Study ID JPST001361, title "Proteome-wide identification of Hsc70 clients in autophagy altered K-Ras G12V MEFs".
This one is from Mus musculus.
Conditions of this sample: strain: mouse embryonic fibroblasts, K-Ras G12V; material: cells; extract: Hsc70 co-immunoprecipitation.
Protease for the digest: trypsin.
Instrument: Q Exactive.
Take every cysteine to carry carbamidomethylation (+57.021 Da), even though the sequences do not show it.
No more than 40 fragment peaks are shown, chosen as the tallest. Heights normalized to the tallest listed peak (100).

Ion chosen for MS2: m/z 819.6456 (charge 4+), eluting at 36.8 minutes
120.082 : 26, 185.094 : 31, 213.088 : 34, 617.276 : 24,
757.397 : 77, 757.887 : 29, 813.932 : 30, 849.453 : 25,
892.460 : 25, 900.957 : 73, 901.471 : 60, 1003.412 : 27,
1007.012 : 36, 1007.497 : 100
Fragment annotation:
immonium F	120.082
b4-NH3^2+	185.094
internal-PD	213.088
y5	617.276
b15^2+	757.397
b16^2+	813.932
b18-NH3^2+	892.460
b18^2+	900.957
y9	1003.412
b20^2+	1007.012
Putative peptide: ATGRRPPSQSLTSSSLSSPDIFDSPSPEEDK [60%]